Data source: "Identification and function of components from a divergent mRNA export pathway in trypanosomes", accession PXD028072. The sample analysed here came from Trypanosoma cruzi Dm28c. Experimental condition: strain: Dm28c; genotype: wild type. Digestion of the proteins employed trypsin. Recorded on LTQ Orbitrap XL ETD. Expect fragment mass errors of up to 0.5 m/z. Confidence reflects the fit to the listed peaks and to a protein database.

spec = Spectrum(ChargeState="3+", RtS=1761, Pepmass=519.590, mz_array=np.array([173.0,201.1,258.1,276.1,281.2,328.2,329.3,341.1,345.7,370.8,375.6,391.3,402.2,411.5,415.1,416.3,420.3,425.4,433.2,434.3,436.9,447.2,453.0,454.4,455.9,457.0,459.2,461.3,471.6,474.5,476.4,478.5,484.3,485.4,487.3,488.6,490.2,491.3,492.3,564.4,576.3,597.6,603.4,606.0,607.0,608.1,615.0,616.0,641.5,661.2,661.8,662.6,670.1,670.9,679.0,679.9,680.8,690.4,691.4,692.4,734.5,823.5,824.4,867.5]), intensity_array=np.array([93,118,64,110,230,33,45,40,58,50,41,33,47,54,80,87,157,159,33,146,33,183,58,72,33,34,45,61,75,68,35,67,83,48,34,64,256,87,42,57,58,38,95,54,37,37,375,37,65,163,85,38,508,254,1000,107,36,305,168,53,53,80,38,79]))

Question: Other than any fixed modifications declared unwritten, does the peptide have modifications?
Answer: No, there is none to report.

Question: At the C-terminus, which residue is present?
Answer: Lysine [K].

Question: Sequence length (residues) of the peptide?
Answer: A total of 14 residues.

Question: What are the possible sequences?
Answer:
  AEQTNHSVSIVDEK (confidence 99%)

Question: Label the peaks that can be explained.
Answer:
y12++ 679.0
y12-H2O++ 670.1
y11++ 615.0
y6 690.4
y4 or y13-H2O+++ 490.2
y6 iso1 691.4
b8-H2O++ 425.4
b8++ 434.3
b2 201.1
y2 276.1
y5 603.4
b8 867.5
b12++ 641.5
y2-H2O 258.1
y10++ 564.4
b3 329.3
y3 391.3

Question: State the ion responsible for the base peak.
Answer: The identity of the m/z 679.0 peak is y12++: the last 12 residues (QTNHSVSIVDEK), charge 2+.

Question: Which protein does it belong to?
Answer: Flagellar attachment zone protein 1 conserved domain-containing protein (C3747_95g109, A0A2V2WHL2), residues 51 to 64 (not unique: other genes encoding it, 3).